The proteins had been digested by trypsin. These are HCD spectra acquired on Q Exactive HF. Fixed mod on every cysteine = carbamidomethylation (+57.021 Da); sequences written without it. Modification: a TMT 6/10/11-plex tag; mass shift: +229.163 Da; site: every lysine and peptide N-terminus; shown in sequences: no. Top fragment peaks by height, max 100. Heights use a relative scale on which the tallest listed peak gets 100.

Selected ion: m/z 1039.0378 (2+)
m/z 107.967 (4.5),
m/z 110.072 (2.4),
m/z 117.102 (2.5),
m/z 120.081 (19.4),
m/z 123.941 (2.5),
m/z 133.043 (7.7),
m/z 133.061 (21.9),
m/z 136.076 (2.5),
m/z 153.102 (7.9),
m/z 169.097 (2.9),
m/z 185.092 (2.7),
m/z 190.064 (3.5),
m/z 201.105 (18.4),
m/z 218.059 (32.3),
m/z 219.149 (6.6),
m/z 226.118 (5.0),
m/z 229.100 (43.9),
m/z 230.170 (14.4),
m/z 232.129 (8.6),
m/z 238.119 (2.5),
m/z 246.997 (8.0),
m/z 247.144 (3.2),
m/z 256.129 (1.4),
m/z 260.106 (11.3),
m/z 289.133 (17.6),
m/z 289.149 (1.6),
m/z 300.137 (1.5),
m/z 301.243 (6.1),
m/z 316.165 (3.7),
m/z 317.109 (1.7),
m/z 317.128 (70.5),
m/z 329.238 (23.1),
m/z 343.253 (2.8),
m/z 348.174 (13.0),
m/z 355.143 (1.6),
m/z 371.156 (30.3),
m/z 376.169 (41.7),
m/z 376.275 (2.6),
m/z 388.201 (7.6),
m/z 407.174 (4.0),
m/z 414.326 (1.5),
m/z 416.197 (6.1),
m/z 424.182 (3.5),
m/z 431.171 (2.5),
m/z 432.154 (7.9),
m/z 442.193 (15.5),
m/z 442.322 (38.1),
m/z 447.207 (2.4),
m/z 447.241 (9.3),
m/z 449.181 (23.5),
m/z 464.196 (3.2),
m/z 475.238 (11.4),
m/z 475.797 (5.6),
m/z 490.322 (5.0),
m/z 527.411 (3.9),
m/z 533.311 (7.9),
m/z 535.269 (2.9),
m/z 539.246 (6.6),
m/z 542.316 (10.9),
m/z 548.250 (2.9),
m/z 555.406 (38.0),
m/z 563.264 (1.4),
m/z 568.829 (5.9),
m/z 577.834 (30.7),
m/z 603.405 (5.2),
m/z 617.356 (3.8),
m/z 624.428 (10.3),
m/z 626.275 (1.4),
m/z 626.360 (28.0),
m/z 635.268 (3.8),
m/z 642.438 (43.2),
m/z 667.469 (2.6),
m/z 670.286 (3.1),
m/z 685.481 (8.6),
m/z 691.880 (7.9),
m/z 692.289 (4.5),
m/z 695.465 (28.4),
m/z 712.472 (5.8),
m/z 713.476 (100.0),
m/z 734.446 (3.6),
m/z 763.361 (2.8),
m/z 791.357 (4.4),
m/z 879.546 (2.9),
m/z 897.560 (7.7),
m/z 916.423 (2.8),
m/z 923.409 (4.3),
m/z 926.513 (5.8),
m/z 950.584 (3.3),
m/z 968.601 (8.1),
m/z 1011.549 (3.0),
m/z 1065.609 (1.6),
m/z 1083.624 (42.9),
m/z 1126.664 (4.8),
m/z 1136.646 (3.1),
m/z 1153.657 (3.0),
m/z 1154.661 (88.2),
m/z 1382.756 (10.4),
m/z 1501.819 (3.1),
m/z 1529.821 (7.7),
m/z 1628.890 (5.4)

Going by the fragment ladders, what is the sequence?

Precursor (2+) at m/z 1039.0378: neutral mass 2076.061 Da.

Reading from the C-terminal end, the y series starts at water plus a proton (19.018):
y1 133.061: +114.043 = N
y2 232.129: +99.068 = V
y3 289.149: +57.020 = G
y4 449.181: +160.032 = C(+57.02)
y5 548.250: +99.069 = V
y(n) 923.409: +375.159 = a stretch that the mass alone does not identify
Mass difference, last y ion to MH+: 1153.66 = a stretch that the mass alone does not identify

The b-ion series, read from the N-terminus, with a start of 1.007 (one proton):
b1 329.238: +328.231 = V with the terminal +229.16
b2 442.322: +113.084 = L/I
b3 555.406: +113.084 = L/I
b4 642.438: +87.032 = S
b5 713.476: +71.038 = A
b7 897.560: +184.084 = maybe P + S; order not shown
b8 968.601: +71.041 = A
b9 1083.624: +115.023 = D
b10 1154.661: +71.037 = A
b12 1382.756: +228.095 = maybe D + L/I, or E + V, or M + P, or N + N; order not shown
b13 1529.821: +147.065 = F
b14 1628.890: +99.069 = V

Combined: VLLSA[184.084 Da]ADA[228.095 Da]FVCGVN. These steps give only the mass of each gap. L = Leu or Ile.

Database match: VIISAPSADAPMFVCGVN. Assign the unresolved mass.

Gap 184.084 -> PS (184.085)
Gap 228.095 -> PM (228.093)
Peptide mass: 2076.059 Da (calculated).

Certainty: confident, 99%
Interpreted peaks: 120.081 -> immonium F; 133.043 -> immonium C(cam); 133.061 -> y1; 169.097 -> internal AP; 185.092 -> internal PS; 190.064 -> internal CG-28; 201.105 -> internal PM-28; 218.059 -> internal CG; 219.149 -> internal FV-28; 229.100 -> internal PM; 230.170 -> cleaved tag; 232.129 -> y2; 238.119 -> internal SAP-18; 247.144 -> internal FV; 256.129 -> internal SAP; 260.106 -> internal VC; 289.149 -> y3; 300.137 -> internal APM; 301.243 -> a1; 317.128 -> internal VCG; 329.238 -> b1; 371.156 -> internal PSAD; 376.169 -> internal PMF; 407.174 -> internal FVC; 414.326 -> a2; 416.197 -> internal VCGV; 431.171 -> y4-18; 432.154 -> y4-17; 442.193 -> internal PSADA; 442.322 -> b2; 447.207 -> internal APMF; 449.181 -> y4; 464.196 -> internal FVCG; 475.238 -> internal PMFV; 527.411 -> a3; 539.246 -> internal PSADAP; 548.250 -> y5; 555.406 -> b3; 624.428 -> b4-18; 635.268 -> internal PMFVC; 642.438 -> b4; 685.481 -> a5; 692.289 -> internal PMFVCG; 695.465 -> b5-18; 713.476 -> b5; 879.546 -> b7-18; 897.560 -> b7; 923.409 -> y8; 950.584 -> b8-18; 968.601 -> b8; 1065.609 -> b9-18; 1083.624 -> b9; 1126.664 -> a10; 1136.646 -> b10-18; 1154.661 -> b10; 1382.756 -> b12; 1501.819 -> a13; 1529.821 -> b13; 1628.890 -> b14